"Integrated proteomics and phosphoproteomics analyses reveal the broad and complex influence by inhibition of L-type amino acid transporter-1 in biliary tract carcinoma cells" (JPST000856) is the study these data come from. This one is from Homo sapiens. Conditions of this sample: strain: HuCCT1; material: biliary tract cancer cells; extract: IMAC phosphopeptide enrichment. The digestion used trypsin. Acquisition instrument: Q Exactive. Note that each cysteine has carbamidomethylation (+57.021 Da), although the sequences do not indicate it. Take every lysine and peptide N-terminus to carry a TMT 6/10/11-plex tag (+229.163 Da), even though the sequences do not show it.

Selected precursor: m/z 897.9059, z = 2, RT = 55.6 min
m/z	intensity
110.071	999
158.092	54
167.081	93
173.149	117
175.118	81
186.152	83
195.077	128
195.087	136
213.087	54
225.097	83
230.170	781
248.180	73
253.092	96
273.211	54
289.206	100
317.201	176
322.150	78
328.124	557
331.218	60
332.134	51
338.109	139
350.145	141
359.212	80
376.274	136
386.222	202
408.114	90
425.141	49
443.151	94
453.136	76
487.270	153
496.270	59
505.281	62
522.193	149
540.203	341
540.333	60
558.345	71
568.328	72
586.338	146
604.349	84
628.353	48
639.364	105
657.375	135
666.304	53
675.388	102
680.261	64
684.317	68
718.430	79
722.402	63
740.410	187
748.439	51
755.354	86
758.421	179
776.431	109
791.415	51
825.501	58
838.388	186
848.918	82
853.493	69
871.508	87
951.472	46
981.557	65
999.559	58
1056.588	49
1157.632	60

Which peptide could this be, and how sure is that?
1. SS(ph)TVATLQGTPDHGD 90%
2. SST(ph)VATLQGTPDHGD 5%

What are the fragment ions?
  110.071 Imm-H
  195.087 HG internal
  213.087 PD internal
  225.097 DH-CO internal
  230.170 cleaved tag
  253.092 DH internal
  289.206 a1
  317.201 b1
  328.124 y3
  350.145 PDH internal
  386.222 b2-H3PO4
  425.141 y4-H2O
  443.151 y4
  487.270 b3-H3PO4
  522.193 y5-H2O
  540.203 y5
  586.338 b4-H3PO4
  657.375 b5-H3PO4
  666.304 b4-H2O
  680.261 y7-H2O
  684.317 b4
  755.354 b5
  758.421 b6-H3PO4
  838.388 b6-H2O
  848.918 precursor-H3PO4++
  871.508 b7-H3PO4
  951.472 b7-H2O
  999.559 b8-H3PO4
  1056.588 b9-H3PO4
  1157.632 b10-H3PO4

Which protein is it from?
Mitotic interactor and substrate of PLK1 (MISP, Q8IVT2), residues 155 to 169.

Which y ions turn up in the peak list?
y3, y4 and y5.

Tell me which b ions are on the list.
b1, b4 and b5.

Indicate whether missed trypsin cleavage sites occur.
Zero missed sites.